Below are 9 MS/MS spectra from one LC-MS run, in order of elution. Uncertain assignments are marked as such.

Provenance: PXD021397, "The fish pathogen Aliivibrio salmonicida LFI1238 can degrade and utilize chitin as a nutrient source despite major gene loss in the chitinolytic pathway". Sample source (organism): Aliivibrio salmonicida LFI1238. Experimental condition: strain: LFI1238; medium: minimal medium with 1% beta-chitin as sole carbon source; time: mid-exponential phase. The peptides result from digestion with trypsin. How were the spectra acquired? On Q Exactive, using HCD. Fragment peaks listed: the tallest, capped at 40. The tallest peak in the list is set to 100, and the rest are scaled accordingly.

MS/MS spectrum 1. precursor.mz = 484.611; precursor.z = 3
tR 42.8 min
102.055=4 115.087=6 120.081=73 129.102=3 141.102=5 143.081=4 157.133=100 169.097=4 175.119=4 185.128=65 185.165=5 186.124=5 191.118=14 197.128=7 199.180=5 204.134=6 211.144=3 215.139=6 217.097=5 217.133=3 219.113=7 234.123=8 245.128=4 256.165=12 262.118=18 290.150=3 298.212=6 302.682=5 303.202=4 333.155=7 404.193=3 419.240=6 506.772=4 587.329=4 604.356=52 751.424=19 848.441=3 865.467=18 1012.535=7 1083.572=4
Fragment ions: -
Proposed sequence: no peptide assigned
Observed mass: 1450.811 Da

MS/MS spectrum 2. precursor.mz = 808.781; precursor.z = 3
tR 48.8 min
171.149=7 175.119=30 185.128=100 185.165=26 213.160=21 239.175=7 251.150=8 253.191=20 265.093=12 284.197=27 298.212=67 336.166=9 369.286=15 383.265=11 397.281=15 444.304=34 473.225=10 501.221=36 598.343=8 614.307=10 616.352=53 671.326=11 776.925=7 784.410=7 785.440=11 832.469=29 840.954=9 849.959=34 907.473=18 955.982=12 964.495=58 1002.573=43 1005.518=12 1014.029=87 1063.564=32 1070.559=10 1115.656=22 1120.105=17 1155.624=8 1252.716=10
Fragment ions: 185.128 = b2 | 1014.029 = y18++ | 298.212 = b3 | 964.495 = y17++ | 616.352 = y5 | 444.304 = y3 | 849.959 = y15++ | 1063.564 = y19++ | 175.119 = y1 | 284.197 = internal ALV | 185.165 = internal LV-CO | 213.160 = internal LV | 907.473 = y16++ | 1120.105 = y20++ | 369.286 = a4 | 397.281 = b4 | 1005.518 = y18-NH3++ | 955.982 = y17-NH3++ | 785.440 = y14++ | 383.265 = internal ALVV | 1070.559 = y10-NH3 | 840.954 = y15-H2O++ | 598.343 = y5-H2O | 1155.624 = y21++ | 776.925 = y14-NH3++
Proposed sequence: IALVVNDEQQLLGVVTDGDIRR picked at isotope +1
Probability correct: 99%
Mods: none
Calculated monoisotopic mass: 2422.3180 Da
Intensity explained: 75%
Species: Aliivibrio salmonicida
Observed mass: 2423.321 Da (M+1 peak)

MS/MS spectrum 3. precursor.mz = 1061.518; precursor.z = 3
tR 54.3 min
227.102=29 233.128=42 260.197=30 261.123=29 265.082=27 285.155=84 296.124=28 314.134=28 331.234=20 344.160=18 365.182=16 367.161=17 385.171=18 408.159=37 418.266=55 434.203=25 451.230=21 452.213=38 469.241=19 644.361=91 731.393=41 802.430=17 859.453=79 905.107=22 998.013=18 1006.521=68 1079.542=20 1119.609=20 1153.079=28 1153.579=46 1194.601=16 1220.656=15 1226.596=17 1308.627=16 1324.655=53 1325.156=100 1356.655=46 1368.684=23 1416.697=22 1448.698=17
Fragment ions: 1325.156 = y23-CH4SO++ 13C | 644.361 = y6 | 285.155 = b3 | 859.453 = y9 | 1006.521 = y10 | 418.266 = y4 | 1324.655 = y23-CH4SO++ | 1153.579 = y20++ 13C | 1356.655 = y23++ | 233.128 = internal PY-CO | 731.393 = y7 | 452.213 = b5-NH3 | 408.159 = internal PYM[Oxidation] | 260.197 = y2 | 227.102 = internal PE | 261.123 = internal PY | 1153.079 = y20++ | 314.134 = internal SPE | 296.124 = internal SPE-H2O | 1416.697 = y25-CH4SO++ | 451.230 = b5-H2O | 331.234 = y3 | 1119.609 = y11 | 1079.542 = y19++ | 469.241 = b5 | 385.171 = internal ASPE | 998.013 = y18++ | 1448.698 = y25++ | 1226.596 = y21++ | 802.430 = y8 | 1194.601 = y21-CH4SO++ | 365.182 = b4-NH3 | 1308.627 = b23-H2O++ | 1220.656 = y12
Proposed sequence: IGNPSPYM[Oxidation]FYLQDRDFTLFGASPESALK picked at isotope +2
Probability correct: 99%
Mods: oxidation on M8
Calculated monoisotopic mass: 3179.5274 Da
Intensity explained: 90%
Species: Aliivibrio salmonicida
Observed mass: 3181.532 Da (M+2 peak)

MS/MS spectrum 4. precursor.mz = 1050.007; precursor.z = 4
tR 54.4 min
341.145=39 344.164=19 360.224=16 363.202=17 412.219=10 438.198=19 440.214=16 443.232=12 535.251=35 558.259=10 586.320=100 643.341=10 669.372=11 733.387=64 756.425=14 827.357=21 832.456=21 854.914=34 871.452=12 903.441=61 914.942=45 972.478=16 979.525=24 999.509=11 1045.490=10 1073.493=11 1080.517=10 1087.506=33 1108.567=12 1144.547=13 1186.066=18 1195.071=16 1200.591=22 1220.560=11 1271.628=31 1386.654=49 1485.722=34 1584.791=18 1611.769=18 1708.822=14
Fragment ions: 586.320 = y5 | 733.387 = y6 | 903.441 = y16++ | 1386.654 = y11 | 341.145 = internal PEN | 535.251 = internal PPPAGD | 854.914 = y15++ | 1271.628 = y10 | 979.525 = y8 | 832.456 = y7 | 438.198 = internal PPAGD | 1186.066 = b21-H2O++ | 1611.769 = y14 | 363.202 = internal PPPA | 440.214 = internal PENV | 1195.071 = b21++ | 360.224 = y3 | 756.425 = b7 | 1708.822 = y15 | 1144.547 = b20++ | 1108.567 = y9 | 871.452 = b8 | 999.509 = b9 | 1080.517 = b19++ | 643.341 = b6
Proposed sequence: NTKGELIDQITSDFHLM[Oxidation]EAQTPPPAGDYEFVFPENVK picked at isotope +3
Probability correct: 90%
Mods: oxidation on M17
Calculated monoisotopic mass: 4192.9939 Da
Intensity explained: 70%
Species: Aliivibrio salmonicida
Observed mass: 4195.999 Da (M+3 peak)

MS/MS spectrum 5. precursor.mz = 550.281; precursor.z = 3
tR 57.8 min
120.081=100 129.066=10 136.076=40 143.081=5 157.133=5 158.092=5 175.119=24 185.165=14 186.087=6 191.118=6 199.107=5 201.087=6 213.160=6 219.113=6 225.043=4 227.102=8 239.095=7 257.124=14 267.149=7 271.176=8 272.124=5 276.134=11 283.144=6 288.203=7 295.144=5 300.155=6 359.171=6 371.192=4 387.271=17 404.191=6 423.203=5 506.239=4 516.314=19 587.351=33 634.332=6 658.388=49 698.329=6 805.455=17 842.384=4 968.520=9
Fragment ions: 120.081 = Imm-F | 658.388 = y6 | 136.076 = Imm-Y | 587.351 = y5 | 175.119 = y1 | 516.314 = y4 | 387.271 = y3 | 805.455 = y7 | 185.165 = internal VL-CO | 257.124 = b3 | 276.134 = internal QF | 129.066 = b2 | 968.520 = y8 | 271.176 = y2-NH3 | 288.203 = y2 | 267.149 = internal FF-CO | 186.087 = internal GQ | 201.087 = internal AE | 404.191 = b4 | 191.118 = internal FA-CO | 300.155 = internal AEV | 219.113 = internal FA | 213.160 = internal VL | 272.124 = internal AAE | 423.203 = internal QFF | 295.144 = internal FF | 143.081 = internal AA | 158.092 = y1-NH3 | 842.384 = b7 | 371.192 = internal AAEV
Proposed sequence: AGQFFQYFAAEVLR picked at isotope +2
Probability correct: 85%
Lower-ranked matches: anything else (prob. 15%)
Mods: none
Calculated monoisotopic mass: 1645.8253 Da
Intensity explained: 89%
Species: Aliivibrio salmonicida
Observed mass: 1647.821 Da (M+2 peak)

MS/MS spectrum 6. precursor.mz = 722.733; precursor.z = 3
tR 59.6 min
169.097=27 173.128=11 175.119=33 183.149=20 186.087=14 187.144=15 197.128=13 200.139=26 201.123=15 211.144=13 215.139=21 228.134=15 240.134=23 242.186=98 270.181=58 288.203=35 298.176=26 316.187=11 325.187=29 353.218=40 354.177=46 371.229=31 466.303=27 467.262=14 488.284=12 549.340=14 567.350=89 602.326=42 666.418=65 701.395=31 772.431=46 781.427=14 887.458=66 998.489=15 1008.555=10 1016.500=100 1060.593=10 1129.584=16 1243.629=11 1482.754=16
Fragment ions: 1016.500 = y9 | 242.186 = a2 | 567.350 = b5-H2O | 887.458 = y8 | 666.418 = b6-H2O | 270.181 = b2 | 354.177 = internal PAAN | 772.431 = y7 | 602.326 = y5 | 353.218 = b3-H2O | 288.203 = y2 | 175.119 = y1 | 371.229 = b3 | 701.395 = y6 | 466.303 = b4-H2O | 169.097 = internal PA | 298.176 = internal TVP | 200.139 = internal NI-CO | 240.134 = internal PAA | 215.139 = internal LT | 1129.584 = y10 | 1482.754 = y14 | 187.144 = internal LT-CO | 228.134 = internal NI | 998.489 = y9-H2O | 201.123 = internal TV | 186.087 = internal AN | 467.262 = internal PAANI | 197.128 = internal VP | 488.284 = y4 | 1243.629 = y11 | 173.128 = internal TV-CO | 316.187 = internal TIT
Proposed sequence: [Carbamidomethyl]-VLTITVPAANIEDAVNAELR
Probability correct: 75%
Lower-ranked matches: anything else (prob. 25%)
Observed mass: 2165.177 Da

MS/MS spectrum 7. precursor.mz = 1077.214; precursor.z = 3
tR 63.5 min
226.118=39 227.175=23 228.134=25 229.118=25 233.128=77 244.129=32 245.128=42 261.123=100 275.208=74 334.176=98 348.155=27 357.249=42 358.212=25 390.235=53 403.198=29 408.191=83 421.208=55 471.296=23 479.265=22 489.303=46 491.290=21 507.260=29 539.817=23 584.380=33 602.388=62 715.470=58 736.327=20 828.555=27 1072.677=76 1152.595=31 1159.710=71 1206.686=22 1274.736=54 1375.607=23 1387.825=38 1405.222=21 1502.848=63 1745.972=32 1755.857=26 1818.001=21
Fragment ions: 261.123 = internal PY | 334.176 = b3 | 408.191 = internal PYF | 233.128 = internal PY-CO | 1072.677 = y9 | 275.208 = y2 | 1159.710 = y10 | 1502.848 = y13 | 602.388 = y5 | 715.470 = y6 | 421.208 = b4 | 1274.736 = y11 | 390.235 = y3 | 489.303 = y4 | 245.128 = internal PF | 1387.825 = y12 | 584.380 = y5-H2O | 244.129 = internal DK | 1745.972 = y16 | 403.198 = b4-H2O | 507.260 = internal PYFV | 348.155 = internal SPY | 828.555 = y7 | 229.118 = internal DL | 358.212 = internal PFI | 471.296 = y4-H2O | 227.175 = internal IL | 1405.222 = y25++ | 736.327 = internal PYFVNN[Deamidated]
Proposed sequence: GYLSPYFVNN[Deamidated]QEAGSVDLDSPFILLVDKK
Probability correct: 35%
Lower-ranked matches: GYLSPYFVN[Deamidated]NQEAGSVDLDSPFILLVDKK (prob. 35%); GYLSPYFVNNQ[Deamidated]EAGSVDLDSPFILLVDKK (prob. 20%)
Species: Aliivibrio salmonicida
Observed mass: 3228.620 Da

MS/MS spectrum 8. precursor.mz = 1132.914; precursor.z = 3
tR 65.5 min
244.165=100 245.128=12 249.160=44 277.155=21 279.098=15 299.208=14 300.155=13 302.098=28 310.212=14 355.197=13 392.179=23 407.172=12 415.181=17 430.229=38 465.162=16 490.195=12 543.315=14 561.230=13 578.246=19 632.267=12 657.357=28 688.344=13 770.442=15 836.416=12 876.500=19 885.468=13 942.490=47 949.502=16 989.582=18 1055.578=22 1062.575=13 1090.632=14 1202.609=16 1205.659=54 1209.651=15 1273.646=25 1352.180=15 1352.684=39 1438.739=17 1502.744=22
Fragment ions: 244.165 = y2 | 249.160 = a2 | 1352.684 = y23++ 13C | 302.098 = internal DAD | 392.179 = b3 | 277.155 = b2 | 578.246 = b5 | 415.181 = internal DADL | 949.502 = y8 | 465.162 = internal YDAD | 1352.180 = y23++ | 300.155 = internal ADL | 1062.575 = y9 | 561.230 = internal PDYNA | 490.195 = internal PDYN | 836.416 = y7 | 632.267 = internal PDYNAA
Proposed sequence: LYDADLPDYNAAIDVYKDYIIIQEYTAPK picked at isotope +3
Probability correct: 80%
Lower-ranked matches: LYDADLPDYN[Deamidated]AAIDVYKDYIIIQEYTAPK picked at isotope +2 (prob. 10%)
Species: Aliivibrio salmonicida
Observed mass: 3395.720 Da (M+3 peak)

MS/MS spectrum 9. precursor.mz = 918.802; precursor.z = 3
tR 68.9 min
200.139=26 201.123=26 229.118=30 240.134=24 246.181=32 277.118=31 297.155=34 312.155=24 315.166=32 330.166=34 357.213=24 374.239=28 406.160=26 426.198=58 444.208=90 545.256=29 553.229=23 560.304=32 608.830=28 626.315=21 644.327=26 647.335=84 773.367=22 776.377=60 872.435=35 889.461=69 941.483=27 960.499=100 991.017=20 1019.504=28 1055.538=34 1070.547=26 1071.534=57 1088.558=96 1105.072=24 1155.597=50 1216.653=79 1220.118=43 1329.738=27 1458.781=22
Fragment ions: 960.499 = y9 | 1088.558 = y10 | 444.208 = b4 | 647.335 = y6 | 1216.653 = y11 | 889.461 = y8 | 776.377 = y7 | 426.198 = b4-H2O | 1071.534 = y10-NH3 | 1155.597 = y20++ | 1220.118 = y21++ | 872.435 = b8 | 1055.538 = y18++ | 330.166 = internal ETV | 297.155 = b3-H2O | 246.181 = y2 | 560.304 = y5 | 315.166 = b3 | 277.118 = internal FE | 229.118 = internal VE | 545.256 = b5 | 1019.504 = b9 | 374.239 = y3 | 608.830 = y11++ | 941.483 = y16++ | 1329.738 = y12 | 200.139 = internal AK | 406.160 = internal FEE | 201.123 = internal TV | 644.327 = b6 | 1070.547 = y10-H2O | 312.155 = internal ETV-H2O | 1105.072 = y19++ | 357.213 = y3-NH3 | 553.229 = internal FFEE | 773.367 = b7 | 1458.781 = y13 | 626.315 = b6-H2O | 991.017 = y17++
Proposed sequence: DAKETVEVFFEEIKQALESGEQVK picked at isotope +1
Probability correct: 99%
Mods: none
Calculated monoisotopic mass: 2752.3807 Da
Intensity explained: 98%
Species: Aliivibrio salmonicida
Observed mass: 2753.384 Da (M+1 peak)